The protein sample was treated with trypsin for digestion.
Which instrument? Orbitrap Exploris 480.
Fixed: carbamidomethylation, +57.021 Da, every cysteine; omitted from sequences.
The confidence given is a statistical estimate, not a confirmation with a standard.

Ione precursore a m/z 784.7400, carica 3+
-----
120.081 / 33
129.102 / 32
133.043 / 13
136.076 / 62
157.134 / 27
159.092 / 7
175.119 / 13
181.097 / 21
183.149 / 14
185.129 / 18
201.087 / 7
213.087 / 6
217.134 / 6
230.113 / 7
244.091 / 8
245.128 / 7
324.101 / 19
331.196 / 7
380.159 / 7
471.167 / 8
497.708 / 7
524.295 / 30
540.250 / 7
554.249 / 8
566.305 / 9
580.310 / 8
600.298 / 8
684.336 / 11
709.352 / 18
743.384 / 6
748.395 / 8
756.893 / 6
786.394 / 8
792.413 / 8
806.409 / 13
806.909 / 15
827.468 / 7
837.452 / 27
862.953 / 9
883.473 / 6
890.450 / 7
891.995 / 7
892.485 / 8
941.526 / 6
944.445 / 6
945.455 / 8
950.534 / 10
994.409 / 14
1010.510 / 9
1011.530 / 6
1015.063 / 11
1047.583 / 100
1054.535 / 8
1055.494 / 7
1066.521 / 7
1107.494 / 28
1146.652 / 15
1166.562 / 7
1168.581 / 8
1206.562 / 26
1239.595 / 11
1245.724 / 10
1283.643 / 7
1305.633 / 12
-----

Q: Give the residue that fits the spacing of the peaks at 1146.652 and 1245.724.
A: Gap: 99.072 | Match: valine (V) | Residue mass: 99.068

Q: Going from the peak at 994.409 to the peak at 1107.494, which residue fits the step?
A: Peak-to-peak difference 113.085; matches leucine or isoleucine (L/I), residue mass 113.084.

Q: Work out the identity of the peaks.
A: 175.119 -> y1+ +R | 580.310 -> y4+ +LYE | 709.352 -> y5+ +E | 837.452 -> y6+ +K | 950.534 -> y7+ +I | 1047.583 -> y8+ +P | 524.295 -> y8++ | 1146.652 -> y9+ +V | 1245.724 -> y10+ +V | 827.468 -> y14++ | 891.995 -> y15++ +E | 941.526 -> y16++ +V | 1015.063 -> y17++ +F | 324.101 -> b2+ +YC | 471.167 -> b3+ +F | 994.409 -> b8+ | 497.708 -> b8++ | 1107.494 -> b9+ +L | 554.249 -> b9++ | 1206.562 -> b10+ +V | 1305.633 -> b11+ +V | 883.473 -> y15-NH3++ | 157.134 -> int AL-CO | 185.129 -> int AL | 120.081 -> Imm-F | 133.043 -> Imm-C(cam) | 136.076 -> Imm-Y

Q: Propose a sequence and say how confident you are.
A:
* YCFVEHSALVVPIKELYER	almost certain, 99%

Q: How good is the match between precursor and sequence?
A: A theoretical m/z of 784.7401 puts the error at -0.1 ppm.

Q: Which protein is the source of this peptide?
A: Ig-like domain-containing protein (A0A8C4IS96), residues 431 to 449.